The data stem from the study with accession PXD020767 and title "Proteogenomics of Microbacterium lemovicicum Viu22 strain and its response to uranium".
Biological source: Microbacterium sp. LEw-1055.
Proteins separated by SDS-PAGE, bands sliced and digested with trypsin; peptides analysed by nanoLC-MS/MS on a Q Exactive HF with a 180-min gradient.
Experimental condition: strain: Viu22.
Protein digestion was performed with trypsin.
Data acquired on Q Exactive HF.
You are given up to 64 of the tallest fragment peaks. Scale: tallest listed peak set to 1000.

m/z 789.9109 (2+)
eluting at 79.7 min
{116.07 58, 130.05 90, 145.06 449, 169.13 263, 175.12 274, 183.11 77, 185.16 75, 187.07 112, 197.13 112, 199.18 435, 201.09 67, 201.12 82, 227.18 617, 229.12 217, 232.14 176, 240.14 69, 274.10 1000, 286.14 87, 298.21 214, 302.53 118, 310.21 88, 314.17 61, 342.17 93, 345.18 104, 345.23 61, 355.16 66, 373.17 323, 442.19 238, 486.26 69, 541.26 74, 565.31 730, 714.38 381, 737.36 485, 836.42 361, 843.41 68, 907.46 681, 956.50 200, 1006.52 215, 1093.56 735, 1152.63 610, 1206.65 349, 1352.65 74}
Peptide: SGEVLSVAVGDGYLGR
Match probability: 99%
PTMs: none; Elemental formula: C68H111N19O24; Calculated mass: 1577.8049 Da; Mass error: +1.5 ppm; Share of listed intensity explained: 62%; Backbone bonds with an ion: 12 of 15; Observed mass: 1577.807 Da; Residues the ladder does not order: S1-G2, G10-D11, G12-Y13
Peaks accounted for:
- b(2), 145.06
- y(1), 175.12
- LS-H2O internal, 183.11
- GE internal, 187.07
- LS internal, 201.12
- EV internal, 229.12
- y(2), 232.14
- b(3), 274.10
- GEV internal, 286.14
- a(4), 345.18
- y(3), 345.23
- b(4)-H2O, 355.16
- b(4), 373.17
- b(5), 486.26
- y(5), 565.31
- y(7), 737.36
- y(8), 836.42
- y(9), 907.46
- y(10), 1006.52
- y(11), 1093.56
- y(12), 1206.65
Looks chimeric with: LLAEPVLEPAEIER (2+), giving b(2) 227.18, b(3) 298.21, y(6) 714.38, y(8) 956.50, y(10) 1152.63